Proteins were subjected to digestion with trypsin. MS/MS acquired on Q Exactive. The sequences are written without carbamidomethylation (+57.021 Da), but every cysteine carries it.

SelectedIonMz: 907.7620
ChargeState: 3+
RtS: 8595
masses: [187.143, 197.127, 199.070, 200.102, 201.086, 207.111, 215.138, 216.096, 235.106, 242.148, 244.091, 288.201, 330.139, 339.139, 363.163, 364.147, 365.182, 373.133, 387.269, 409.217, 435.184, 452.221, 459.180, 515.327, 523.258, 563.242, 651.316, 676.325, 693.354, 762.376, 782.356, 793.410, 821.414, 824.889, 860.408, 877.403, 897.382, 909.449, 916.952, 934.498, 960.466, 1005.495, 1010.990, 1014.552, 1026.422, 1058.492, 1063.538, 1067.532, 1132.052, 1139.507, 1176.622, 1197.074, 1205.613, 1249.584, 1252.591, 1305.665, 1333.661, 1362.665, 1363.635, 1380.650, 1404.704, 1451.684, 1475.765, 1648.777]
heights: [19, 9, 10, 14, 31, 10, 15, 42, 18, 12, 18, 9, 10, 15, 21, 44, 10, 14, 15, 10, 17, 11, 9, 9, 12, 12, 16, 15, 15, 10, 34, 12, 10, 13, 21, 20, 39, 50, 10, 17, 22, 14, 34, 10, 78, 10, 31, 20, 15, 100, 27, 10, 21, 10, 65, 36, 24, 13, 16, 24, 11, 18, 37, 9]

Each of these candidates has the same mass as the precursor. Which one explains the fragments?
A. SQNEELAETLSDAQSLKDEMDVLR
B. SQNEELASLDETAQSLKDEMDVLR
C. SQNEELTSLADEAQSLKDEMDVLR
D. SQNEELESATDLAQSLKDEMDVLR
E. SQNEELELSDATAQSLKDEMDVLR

C fits best. Number of matched b and y ions: 14 for A, 14 for B, 19 for C, 14 for D and 14 for E.

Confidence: fairly high, 90%
Matched peaks: b2-NH3+ (199.070); b2+ (216.096); y2+ (288.201); b3+ (330.139); int. NEE (373.133); y3+ (387.269); b4+ (459.180); y6+ (762.376); y14++ (824.889); y15++ (860.408); y7+ (877.403); y16++ (916.952); y17++ (960.466); y8+ (1005.495); y18++ (1010.990); y19++ (1067.532); y20++ (1132.052); y10+ (1205.613); y11+ (1333.661); y12+ (1404.704); y14+ (1648.777)